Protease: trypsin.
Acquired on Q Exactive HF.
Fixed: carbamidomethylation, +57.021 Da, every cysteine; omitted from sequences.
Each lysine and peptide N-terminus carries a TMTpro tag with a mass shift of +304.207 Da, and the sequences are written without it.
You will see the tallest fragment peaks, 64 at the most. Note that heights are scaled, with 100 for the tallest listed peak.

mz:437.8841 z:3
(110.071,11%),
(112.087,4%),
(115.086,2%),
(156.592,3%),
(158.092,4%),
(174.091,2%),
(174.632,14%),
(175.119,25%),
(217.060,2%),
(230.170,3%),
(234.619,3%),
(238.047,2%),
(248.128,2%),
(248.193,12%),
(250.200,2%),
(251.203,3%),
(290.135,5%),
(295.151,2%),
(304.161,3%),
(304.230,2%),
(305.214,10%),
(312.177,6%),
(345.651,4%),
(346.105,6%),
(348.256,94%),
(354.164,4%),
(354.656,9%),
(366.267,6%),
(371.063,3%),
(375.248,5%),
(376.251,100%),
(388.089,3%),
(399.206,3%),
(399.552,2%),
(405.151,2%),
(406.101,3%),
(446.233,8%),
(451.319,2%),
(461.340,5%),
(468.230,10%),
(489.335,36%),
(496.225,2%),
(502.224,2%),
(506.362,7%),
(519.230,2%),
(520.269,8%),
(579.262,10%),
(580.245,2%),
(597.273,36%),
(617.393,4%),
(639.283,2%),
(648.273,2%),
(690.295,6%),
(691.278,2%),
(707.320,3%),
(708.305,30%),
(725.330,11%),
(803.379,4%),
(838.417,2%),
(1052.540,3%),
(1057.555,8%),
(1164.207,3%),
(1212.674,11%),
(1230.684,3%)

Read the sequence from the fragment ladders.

Precursor: m/z 437.8841; charge: 3+; neutral mass: 1310.630 Da.

y ladder, read from the C-terminal end, beginning with water plus a proton (19.018):
y1 175.119: +156.101 = R
y2 312.177: +137.058 = H
y3 399.206: +87.029 = S
Last y ion to MH+: 912.43 = a gap (residues unknown)

b-ion ladder, read starting at the N-terminus, from a single proton (1.007):
b1 376.251: +375.244 = A with the terminal +304.21
b2 489.335: +113.084 = L/I
b3 617.393: +128.058 = Q

The complement of y 399.206 lies 296.05 from b 617.393: a gap (residues unknown)

What the steps support is ALQ<gap 296.05>SHR; they leave the rest open. Mass does not tell L from I, so L stands for either.

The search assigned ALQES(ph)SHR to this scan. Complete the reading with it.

Gap 296.05 -> ES(ph) (296.041)
The whole peptide comes to 1310.630 Da, against 1310.630 measured.

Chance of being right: 95%
Alternatives: ALQESS(ph)HR | 5%
Marked peaks (first sequence): y1 = 175.119 | y2 = 312.177 | y2++ = 156.592 | y3 = 399.206 | b1 = 376.251 | b2 = 489.335 | b3 = 617.393 | y1-NH3 = 158.092 | y2-NH3 = 295.151 | y4-H3PO4 = 468.230 | y4-H3PO4++ = 234.619 | y5-H3PO4 = 597.273 | y6-H3PO4 = 725.330 | y7-H3PO4 = 838.417 | a1 = 348.256 | a2 = 461.340 | imm H = 110.071 | imm R-NH3 = 112.087 | intact tag = 305.214